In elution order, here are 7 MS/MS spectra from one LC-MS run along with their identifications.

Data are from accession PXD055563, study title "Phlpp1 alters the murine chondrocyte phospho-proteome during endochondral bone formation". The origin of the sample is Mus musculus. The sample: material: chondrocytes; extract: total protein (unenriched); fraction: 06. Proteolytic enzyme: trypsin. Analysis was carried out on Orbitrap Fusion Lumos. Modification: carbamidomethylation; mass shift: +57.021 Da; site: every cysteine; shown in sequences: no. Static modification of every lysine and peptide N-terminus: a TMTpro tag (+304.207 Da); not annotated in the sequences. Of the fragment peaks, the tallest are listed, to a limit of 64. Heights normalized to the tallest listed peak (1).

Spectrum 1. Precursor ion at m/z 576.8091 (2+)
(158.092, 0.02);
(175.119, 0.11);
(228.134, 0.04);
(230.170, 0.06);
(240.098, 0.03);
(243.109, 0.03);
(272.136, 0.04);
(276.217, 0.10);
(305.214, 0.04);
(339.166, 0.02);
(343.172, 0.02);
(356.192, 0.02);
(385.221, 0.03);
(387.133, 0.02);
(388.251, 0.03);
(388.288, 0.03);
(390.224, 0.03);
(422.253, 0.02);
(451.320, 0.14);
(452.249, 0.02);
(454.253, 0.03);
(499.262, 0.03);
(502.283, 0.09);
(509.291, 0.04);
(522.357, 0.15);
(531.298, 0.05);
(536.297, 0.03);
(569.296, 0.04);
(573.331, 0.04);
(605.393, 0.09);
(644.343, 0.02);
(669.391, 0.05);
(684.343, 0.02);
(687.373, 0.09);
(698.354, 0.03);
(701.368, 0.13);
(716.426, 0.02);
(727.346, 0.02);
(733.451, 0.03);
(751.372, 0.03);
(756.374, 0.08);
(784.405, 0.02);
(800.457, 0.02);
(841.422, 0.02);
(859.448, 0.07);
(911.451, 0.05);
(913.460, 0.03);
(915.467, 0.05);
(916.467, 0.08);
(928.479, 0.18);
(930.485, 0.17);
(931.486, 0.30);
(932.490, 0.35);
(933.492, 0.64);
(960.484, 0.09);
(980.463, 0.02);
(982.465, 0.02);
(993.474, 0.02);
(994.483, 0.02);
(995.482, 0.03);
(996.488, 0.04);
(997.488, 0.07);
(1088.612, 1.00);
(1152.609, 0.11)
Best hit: M[Oxidation]GQNLNR - 90%
Error: -0.5 ppm
Explained intensity: 16%
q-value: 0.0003
Identified fragments:
- y1, 175.12
- y5, 644.34
- y6, 701.37
- b1, 452.25
- b4, 751.37
- y1-NH3, 158.09
- y2-NH3, 272.14
- y3-NH3, 385.22
- y4-NH3, 499.26
- y6-NH3, 684.34
- b3-CH4SO, 573.33
- b4-CH4SO, 687.37
- b5-CH4SO, 800.46
- b6-H2O, 960.48
- precursor, 1152.61
- tag ion, 305.21

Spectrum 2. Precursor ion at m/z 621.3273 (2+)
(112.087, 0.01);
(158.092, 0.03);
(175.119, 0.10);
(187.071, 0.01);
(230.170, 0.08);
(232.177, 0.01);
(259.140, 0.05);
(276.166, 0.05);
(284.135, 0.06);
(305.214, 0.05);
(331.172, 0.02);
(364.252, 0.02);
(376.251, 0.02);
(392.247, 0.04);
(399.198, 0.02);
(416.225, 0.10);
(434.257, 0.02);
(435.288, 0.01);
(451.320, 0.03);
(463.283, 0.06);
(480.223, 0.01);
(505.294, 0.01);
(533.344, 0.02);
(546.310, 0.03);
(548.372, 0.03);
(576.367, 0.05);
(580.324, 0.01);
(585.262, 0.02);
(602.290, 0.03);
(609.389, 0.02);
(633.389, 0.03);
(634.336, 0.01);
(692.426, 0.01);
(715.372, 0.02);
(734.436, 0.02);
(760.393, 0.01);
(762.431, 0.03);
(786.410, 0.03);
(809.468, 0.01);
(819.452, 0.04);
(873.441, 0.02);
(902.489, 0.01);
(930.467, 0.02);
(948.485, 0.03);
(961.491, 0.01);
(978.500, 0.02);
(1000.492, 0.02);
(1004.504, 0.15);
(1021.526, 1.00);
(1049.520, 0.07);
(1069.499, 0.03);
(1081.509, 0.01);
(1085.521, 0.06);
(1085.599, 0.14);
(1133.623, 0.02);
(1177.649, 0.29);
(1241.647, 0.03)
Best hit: SAIGEGM[Oxidation]TR - 99%
Error: -0.5 ppm
Explained intensity: 30%
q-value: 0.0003
Identified fragments:
- y1, 175.12
- y2, 276.17
- y4, 480.22
- b1, 392.25
- b2, 463.28
- b3, 576.37
- b4, 633.39
- b5, 762.43
- b6, 819.45
- y1-NH3, 158.09
- y2-NH3, 259.14
- y4-CH4SO, 416.23
- y6-CH4SO, 602.29
- y7-CH4SO, 715.37
- y8-CH4SO, 786.41
- b7-CH4SO, 902.49
- b7-H2O, 948.49
- b8-H2O, 1049.52
- a1, 364.25
- a2, 435.29
- a3, 548.37
- a5, 734.44
- precursor, 1241.65
- R-NH3 immonium, 112.09
- tag ion, 305.21

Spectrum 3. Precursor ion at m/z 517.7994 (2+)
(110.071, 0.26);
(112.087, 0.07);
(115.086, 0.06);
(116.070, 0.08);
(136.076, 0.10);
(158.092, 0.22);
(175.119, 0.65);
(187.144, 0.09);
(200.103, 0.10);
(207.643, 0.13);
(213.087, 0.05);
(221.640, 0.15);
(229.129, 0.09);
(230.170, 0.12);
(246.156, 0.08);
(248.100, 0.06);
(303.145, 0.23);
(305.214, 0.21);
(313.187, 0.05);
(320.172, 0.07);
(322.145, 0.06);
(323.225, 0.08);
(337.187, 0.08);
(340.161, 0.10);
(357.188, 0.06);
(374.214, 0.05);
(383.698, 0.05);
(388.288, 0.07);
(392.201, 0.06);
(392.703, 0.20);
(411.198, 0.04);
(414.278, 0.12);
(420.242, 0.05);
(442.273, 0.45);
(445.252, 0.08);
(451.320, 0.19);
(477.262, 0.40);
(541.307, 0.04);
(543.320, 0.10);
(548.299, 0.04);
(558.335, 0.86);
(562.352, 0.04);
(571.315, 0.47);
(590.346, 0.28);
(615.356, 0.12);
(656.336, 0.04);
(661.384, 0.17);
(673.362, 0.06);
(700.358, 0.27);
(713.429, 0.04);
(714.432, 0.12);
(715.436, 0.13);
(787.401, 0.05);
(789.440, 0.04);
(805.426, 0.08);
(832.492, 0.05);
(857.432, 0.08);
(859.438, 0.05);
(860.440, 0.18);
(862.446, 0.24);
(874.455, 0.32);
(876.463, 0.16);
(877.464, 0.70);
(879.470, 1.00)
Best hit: GDIAQAR - 99%
Error: +0.1 ppm
Explained intensity: 33%
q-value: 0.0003
Identified fragments:
- y1, 175.12
- y2, 246.16
- y3, 374.21
- y4, 445.25
- y5, 558.34
- y6, 673.36
- y6++, 337.19
- b2, 477.26
- b3, 590.35
- b4, 661.38
- b5, 789.44
- y1-NH3, 158.09
- y2-NH3, 229.13
- y3-NH3, 357.19
- y5-NH3, 541.31
- y6-NH3, 656.34
- a3, 562.35
- internal IAQ, 313.19
- R-NH3 immonium, 112.09
- tag ion, 305.21

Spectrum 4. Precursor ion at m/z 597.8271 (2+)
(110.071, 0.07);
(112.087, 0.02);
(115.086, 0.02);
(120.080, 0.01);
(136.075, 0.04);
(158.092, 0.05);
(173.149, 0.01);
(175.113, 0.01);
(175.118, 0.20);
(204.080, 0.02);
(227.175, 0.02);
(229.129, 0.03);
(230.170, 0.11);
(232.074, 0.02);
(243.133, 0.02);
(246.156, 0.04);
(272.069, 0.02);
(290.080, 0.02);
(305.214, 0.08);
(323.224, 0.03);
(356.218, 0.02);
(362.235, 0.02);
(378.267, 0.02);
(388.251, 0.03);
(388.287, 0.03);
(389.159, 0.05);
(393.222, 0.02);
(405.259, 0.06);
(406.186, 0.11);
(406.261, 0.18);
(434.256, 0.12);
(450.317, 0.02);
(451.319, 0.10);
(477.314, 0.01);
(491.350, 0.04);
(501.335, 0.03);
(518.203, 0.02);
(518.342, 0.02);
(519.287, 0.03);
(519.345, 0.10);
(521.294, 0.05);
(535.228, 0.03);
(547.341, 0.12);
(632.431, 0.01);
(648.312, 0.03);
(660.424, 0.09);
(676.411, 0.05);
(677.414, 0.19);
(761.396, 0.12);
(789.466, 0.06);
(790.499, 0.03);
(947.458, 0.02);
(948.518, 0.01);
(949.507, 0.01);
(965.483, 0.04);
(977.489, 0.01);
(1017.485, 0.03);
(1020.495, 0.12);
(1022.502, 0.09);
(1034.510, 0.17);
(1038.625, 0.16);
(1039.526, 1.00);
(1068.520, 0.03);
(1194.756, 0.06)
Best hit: ELIECAR - 99%
Error: -0.2 ppm
Explained intensity: 34%
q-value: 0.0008
Identified fragments:
- y1, 175.12
- y2, 246.16
- y3, 406.19
- y4, 535.23
- y5, 648.31
- y6, 761.40
- b1, 434.26
- b2, 547.34
- b3, 660.42
- b4, 789.47
- y1-NH3, 158.09
- y2-NH3, 229.13
- y3-NH3, 389.16
- y4-NH3, 518.20
- a1, 406.26
- a2, 519.35
- a3, 632.43
- internal LIE, 356.22
- R-NH3 immonium, 112.09
- tag ion, 305.21

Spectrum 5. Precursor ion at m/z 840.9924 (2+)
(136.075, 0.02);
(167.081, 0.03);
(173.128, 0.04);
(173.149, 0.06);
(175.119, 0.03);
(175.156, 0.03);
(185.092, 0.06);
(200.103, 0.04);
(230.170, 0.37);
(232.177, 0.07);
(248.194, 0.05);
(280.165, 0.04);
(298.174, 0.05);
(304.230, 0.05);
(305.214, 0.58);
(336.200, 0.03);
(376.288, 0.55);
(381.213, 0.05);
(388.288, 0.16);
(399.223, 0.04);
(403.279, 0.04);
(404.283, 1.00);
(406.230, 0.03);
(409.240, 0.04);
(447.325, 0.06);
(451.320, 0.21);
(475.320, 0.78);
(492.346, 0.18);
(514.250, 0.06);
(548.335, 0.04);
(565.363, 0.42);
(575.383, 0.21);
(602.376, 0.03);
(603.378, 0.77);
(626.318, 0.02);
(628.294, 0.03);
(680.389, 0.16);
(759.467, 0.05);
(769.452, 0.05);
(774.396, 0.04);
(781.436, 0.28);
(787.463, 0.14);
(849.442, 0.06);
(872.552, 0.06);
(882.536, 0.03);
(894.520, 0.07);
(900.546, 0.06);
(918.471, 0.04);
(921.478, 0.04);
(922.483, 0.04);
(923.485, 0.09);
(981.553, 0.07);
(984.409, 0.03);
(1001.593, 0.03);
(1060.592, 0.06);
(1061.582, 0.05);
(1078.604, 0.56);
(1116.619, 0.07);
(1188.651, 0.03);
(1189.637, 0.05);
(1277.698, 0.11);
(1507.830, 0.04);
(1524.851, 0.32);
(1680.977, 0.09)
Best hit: VAQPSITDNK - 99%
Error: -0.0 ppm
Explained intensity: 78%
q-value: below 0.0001
Identified fragments:
- y1, 451.32
- y2, 565.36
- y3, 680.39
- y4, 781.44
- y5, 894.52
- y6, 981.55
- y7, 1078.60
- y9, 1277.70
- b1, 404.28
- b2, 475.32
- b3, 603.38
- b5, 787.46
- b6, 900.55
- b7, 1001.59
- b8, 1116.62
- y2-NH3, 548.34
- y7-H2O, 1060.59
- y7-NH3, 1061.58
- y8-H2O, 1188.65
- y8-NH3, 1189.64
- b5-H2O, 769.45
- b6-H2O, 882.54
- a1, 376.29
- a2, 447.33
- a3, 575.38
- a5, 759.47
- a6, 872.55
- precursor, 1680.98
- internal PS-H2O, 167.08
- internal PS, 185.09
- internal AQ, 200.10
- internal PSI-H2O, 280.17
- internal PSI, 298.17
- internal PSIT, 399.22
- internal PSITD, 514.25
- internal PSITDN, 628.29
- tag ion, 305.21

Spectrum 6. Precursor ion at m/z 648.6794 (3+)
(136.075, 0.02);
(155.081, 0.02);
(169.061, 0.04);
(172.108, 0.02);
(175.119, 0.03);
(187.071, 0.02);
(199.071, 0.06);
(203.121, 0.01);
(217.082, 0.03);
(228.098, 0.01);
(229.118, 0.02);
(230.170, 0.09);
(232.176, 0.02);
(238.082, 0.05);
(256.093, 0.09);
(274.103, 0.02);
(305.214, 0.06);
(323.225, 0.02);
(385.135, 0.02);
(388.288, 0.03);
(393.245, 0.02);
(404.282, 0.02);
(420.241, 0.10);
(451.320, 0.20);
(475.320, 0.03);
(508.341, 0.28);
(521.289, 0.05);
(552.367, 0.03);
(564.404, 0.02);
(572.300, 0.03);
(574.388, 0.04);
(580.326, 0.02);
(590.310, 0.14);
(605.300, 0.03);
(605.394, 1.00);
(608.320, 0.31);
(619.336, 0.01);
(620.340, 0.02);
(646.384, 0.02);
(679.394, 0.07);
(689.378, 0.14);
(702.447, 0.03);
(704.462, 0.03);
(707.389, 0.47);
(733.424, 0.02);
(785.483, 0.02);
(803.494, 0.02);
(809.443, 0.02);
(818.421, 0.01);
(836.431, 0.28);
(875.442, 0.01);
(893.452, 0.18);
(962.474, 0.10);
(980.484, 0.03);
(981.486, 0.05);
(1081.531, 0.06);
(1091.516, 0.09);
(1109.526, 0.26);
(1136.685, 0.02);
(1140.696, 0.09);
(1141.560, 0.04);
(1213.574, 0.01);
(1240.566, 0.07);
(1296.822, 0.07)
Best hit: DTSVEGSEMVPGK - 99%
Error: -0.2 ppm
Explained intensity: 82%
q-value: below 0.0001
Identified fragments:
- y1, 451.32
- y2, 508.34
- y3, 605.39
- y4, 704.46
- b1, 420.24
- b2, 521.29
- b3, 608.32
- b4, 707.39
- b5, 836.43
- b6, 893.45
- b7, 980.48
- b8, 1109.53
- b9, 1240.57
- b3-H2O, 590.31
- b4-H2O, 689.38
- b5-H2O, 818.42
- b6-H2O, 875.44
- b7-H2O, 962.47
- b8-H2O, 1091.52
- a3, 580.33
- a4, 679.39
- a8, 1081.53
- internal PG, 155.08
- internal EG-H2O, 169.06
- internal EG, 187.07
- internal SE-H2O, 199.07
- internal SE, 217.08
- internal VE, 229.12
- internal EGS-H2O, 256.09
- internal EGS, 274.10
- tag ion, 305.21

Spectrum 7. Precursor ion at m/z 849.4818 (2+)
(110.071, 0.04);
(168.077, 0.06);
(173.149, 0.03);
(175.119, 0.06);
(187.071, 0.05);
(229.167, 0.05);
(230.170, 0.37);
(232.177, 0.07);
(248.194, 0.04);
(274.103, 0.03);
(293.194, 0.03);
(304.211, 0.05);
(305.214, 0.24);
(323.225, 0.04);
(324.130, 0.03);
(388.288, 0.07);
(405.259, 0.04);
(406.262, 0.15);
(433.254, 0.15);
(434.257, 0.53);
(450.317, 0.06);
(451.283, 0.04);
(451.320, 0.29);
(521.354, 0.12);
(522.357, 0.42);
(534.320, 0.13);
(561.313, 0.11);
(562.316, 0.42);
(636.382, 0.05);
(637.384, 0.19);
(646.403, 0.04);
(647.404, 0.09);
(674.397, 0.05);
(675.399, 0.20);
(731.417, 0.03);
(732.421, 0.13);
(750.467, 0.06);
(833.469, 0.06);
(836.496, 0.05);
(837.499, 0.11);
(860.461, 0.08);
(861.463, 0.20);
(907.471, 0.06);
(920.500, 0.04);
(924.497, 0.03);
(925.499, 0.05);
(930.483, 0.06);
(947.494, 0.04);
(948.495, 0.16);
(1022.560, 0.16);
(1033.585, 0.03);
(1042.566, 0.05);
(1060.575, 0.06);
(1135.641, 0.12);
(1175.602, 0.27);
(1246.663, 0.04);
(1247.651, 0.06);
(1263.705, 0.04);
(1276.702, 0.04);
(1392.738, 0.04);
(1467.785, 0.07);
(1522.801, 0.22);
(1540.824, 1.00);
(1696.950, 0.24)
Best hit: EQLGESIDAK - 99%
Error: -0.1 ppm
Explained intensity: 46%
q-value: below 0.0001
Identified fragments:
- y1, 451.32
- y2, 522.36
- y3, 637.38
- y4, 750.47
- y5, 837.50
- b1, 434.26
- b2, 562.32
- b3, 675.40
- b4, 732.42
- b5, 861.46
- b6, 948.50
- b9, 1247.65
- b6-H2O, 930.48
- a1, 406.26
- a2, 534.32
- a3, 647.40
- a5, 833.47
- a6, 920.50
- internal GE, 187.07
- internal GES, 274.10
- tag ion, 305.21